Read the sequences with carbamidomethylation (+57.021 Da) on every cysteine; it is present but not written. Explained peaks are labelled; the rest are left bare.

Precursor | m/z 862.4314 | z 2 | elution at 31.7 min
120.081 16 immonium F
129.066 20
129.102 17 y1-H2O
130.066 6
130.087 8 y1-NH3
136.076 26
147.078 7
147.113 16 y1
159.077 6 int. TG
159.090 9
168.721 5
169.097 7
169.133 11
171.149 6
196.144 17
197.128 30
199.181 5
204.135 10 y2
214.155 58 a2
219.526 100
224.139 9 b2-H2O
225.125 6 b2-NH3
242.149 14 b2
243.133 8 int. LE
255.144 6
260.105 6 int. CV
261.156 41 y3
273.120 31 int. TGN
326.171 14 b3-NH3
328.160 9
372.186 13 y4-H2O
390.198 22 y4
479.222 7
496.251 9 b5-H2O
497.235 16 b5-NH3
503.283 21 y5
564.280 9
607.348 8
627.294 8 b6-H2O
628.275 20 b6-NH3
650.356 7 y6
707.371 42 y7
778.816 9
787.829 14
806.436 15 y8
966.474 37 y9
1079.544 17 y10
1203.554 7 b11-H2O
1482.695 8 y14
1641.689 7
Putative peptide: QITGNMICVGFLEGGK, probability 99%
Modifications: only the fixed ones
Molecular formula: C74H122N20O23S2
Calculated monoisotopic mass: 1722.8433 Da
Share of listed intensity explained: 61%
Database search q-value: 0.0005
From protein: Trypsin (P00761)
Organism: Sus scrofa
Observed mass: 1722.848 Da
Specificity: one end was not made by the enzyme

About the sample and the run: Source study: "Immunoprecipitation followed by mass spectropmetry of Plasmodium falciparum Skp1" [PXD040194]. The sample comes from Plasmodium falciparum 3D7. Cleaved with trypsin. The measurements used Q Exactive HF as the mass spectrometer and HCD for fragmentation.